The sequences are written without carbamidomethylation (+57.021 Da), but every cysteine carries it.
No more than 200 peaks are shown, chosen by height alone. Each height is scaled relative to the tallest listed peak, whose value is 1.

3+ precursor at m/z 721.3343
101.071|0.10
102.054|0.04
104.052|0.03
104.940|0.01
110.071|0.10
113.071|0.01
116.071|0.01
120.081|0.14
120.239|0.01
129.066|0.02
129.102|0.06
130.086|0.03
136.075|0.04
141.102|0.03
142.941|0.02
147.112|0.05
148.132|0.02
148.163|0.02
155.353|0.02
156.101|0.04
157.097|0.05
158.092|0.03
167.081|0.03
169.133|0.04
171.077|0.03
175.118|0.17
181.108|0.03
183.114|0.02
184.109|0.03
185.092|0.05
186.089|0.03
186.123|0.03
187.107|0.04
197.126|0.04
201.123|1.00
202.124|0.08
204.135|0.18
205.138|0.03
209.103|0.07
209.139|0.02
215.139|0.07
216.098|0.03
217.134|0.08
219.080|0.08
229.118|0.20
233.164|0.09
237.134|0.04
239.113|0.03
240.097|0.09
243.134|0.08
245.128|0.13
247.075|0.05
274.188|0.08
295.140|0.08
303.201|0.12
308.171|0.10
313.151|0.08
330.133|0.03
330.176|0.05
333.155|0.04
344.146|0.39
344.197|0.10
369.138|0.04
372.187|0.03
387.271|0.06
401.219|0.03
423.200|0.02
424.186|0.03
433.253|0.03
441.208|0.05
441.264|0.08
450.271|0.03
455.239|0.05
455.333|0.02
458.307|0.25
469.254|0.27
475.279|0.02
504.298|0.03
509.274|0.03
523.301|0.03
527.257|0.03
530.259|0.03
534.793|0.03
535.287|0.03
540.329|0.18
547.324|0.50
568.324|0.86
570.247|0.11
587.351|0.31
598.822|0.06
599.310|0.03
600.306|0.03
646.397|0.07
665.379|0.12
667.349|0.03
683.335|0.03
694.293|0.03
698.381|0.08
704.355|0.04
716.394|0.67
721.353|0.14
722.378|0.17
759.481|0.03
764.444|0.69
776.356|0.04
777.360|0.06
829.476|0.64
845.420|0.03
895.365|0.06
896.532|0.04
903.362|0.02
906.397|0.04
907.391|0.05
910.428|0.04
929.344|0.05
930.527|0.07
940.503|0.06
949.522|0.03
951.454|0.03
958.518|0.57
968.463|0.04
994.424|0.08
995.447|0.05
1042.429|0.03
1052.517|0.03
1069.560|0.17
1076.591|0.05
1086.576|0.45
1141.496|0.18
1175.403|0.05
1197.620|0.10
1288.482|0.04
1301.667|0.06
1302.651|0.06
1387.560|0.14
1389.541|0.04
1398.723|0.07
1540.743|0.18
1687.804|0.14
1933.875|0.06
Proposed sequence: DIDMFSMCEHHLVPFVGK
Est. probability: 0.99
PTMs: only the fixed ones
Monoisotopic mass: 2160.9795 Da
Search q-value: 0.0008
Observed mass: 2160.981 Da
Peak assignments: 201.12 = a2 | 547.32 = y5 | 344.15 = b3 | 229.12 = b2 | 204.14 = y2 | 1540.74 = y13 | 1687.80 = y14 | 120.08 = F immonium | 303.20 = y3 | 110.07 = H immonium | 344.20 = int VPF | 202.12 = a2+i | 646.40 = y6 | 1933.88 = y16 | 129.10 = y1-18 | 147.11 = y1 | 187.11 = y2-17 | 102.05 = E immonium | 896.53 = y8 | 104.05 = M immonium | 450.27 = y4 | 130.09 = y1-17 | 759.48 = y7 | 186.12 = y2-18 | 205.14 = y2+i | 401.22 = int PFVG

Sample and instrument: Proteins were subjected to digestion with trypsin. The instrument used was Orbitrap Fusion Lumos.